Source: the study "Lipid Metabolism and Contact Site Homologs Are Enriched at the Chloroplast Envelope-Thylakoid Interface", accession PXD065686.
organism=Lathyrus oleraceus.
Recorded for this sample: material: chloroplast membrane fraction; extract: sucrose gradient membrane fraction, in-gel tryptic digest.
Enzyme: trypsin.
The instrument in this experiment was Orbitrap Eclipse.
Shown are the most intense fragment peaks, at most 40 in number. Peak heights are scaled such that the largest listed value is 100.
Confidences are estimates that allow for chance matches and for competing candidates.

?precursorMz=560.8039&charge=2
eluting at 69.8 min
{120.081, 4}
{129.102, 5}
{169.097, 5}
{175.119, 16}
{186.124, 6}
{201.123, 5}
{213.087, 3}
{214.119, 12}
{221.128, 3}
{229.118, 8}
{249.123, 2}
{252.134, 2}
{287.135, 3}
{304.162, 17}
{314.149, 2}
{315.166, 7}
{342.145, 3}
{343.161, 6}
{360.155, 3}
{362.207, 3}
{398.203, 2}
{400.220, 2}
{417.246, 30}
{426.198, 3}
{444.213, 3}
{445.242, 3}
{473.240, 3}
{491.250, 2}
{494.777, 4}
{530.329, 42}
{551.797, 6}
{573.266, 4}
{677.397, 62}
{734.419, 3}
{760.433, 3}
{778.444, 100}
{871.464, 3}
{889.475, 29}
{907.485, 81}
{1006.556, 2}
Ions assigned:
y1 +R	175.119
y2 +E	304.162
y3 +I	417.246
y4 +L	530.329
y5 +F	677.397
y6 +T	778.444
y7 +E	907.485
y8 +V	1006.556
b3 +GGV	214.119
b4 +E	343.161
b5 +T	444.213
y2-17	287.135
y3-17	400.220
y6-18	760.433
y7-18	889.475
y7-18^2	445.242
y8-18^2	494.777
b5-18	426.198
b6-18	573.266
a3	186.124
a4	315.166
precursor-18^2	551.797
internal-VE-28	201.123
internal-TF-28	221.128
internal-VE	229.118
internal-TF	249.123
internal-TFL	362.207
internal-ETFL	491.250
Imm-F	120.081
Match: GGVETFLIER [99%]
Formula: C50H81N13O16; Error: +0.7 ppm; Intensity explained: 93%; Cleavages seen: 8 of 9; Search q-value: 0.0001; Source protein: Geranylgeranyl diphosphate reductase, chloroplastic (KIW84_041657, A0A9D4XD85); Protein's organism: Pisum sativum; Measured neutral mass: 1119.593 Da